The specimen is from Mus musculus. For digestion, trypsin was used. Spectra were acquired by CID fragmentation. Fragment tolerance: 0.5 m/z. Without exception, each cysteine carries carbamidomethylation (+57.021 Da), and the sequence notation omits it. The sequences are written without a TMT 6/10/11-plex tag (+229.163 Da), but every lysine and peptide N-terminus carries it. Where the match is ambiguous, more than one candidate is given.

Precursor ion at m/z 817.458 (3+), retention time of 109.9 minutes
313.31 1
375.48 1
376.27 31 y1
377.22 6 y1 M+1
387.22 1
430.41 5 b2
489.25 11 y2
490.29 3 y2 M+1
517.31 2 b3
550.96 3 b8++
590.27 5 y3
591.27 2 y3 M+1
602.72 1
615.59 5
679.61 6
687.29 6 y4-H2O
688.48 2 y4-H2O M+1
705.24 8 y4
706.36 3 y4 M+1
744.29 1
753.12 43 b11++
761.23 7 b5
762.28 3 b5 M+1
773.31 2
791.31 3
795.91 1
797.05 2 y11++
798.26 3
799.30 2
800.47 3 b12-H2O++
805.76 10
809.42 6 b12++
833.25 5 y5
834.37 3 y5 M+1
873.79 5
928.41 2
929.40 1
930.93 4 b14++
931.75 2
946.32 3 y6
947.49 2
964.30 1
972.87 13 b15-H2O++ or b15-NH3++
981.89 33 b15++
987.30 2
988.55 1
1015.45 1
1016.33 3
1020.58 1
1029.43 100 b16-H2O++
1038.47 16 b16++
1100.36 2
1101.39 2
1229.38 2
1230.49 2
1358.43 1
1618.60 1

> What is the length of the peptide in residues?
It contains 17 residues.

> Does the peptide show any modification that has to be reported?
Negative.

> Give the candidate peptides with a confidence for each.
{"SISPFPELEQFLQDTIK": "firm, 99%"}